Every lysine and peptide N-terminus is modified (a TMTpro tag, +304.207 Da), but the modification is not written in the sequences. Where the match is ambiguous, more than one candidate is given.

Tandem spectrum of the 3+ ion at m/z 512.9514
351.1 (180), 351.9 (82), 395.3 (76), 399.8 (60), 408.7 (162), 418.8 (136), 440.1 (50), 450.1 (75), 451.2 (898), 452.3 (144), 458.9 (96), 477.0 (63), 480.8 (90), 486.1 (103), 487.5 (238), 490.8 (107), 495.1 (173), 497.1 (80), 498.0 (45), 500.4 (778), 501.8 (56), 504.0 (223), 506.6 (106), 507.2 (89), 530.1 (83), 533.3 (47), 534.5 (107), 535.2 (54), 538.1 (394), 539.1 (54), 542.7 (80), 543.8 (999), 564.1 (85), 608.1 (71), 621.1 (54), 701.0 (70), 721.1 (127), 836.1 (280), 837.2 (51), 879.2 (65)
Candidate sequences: {"SDTIDYSK": "99%"}
PTMs: only the fixed ones; Calculated mass: 1535.8328 Da; Error: -0.3 ppm; Precursor neutral mass: 1535.832 Da; Order not shown by the fragments: S1-T3
Annotated peaks:
351.1 180 y3^2
351.9 82 unknown
395.3 76 unknown
399.8 60 unknown
408.7 162 y4^2
418.8 136 b5^2
440.1 50 unknown
450.1 75 unknown
451.2 898 y1
452.3 144 y1 iso1
458.9 96 unknown
477.0 63 unknown
480.8 90 unknown
486.1 103 unknown
487.5 238 unknown
490.8 107 unknown
495.1 173 unknown
497.1 80 unknown
498.0 45 unknown
500.4 778 b6^2
501.8 56 unknown
504.0 223 unknown
506.6 106 unknown
507.2 89 unknown
530.1 83 unknown
533.3 47 unknown
534.5 107 unknown
535.2 54 unknown
538.1 394 y2
539.1 54 y2 iso1
542.7 80 unknown
543.8 999 b7^2
564.1 85 unknown
608.1 71 b3
621.1 54 unknown
701.0 70 y3
721.1 127 b4
836.1 280 b5
837.2 51 b5 iso1
879.2 65 unknown

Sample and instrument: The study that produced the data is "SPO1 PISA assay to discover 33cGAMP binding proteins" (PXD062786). Material from Bacillus phage SPO1 was analysed. enzyme=trypsin. The peptide ions were fragmented by CID; the mass spectrometer was Orbitrap Eclipse. Low-resolution MS/MS; allow 0.5 m/z on fragment masses.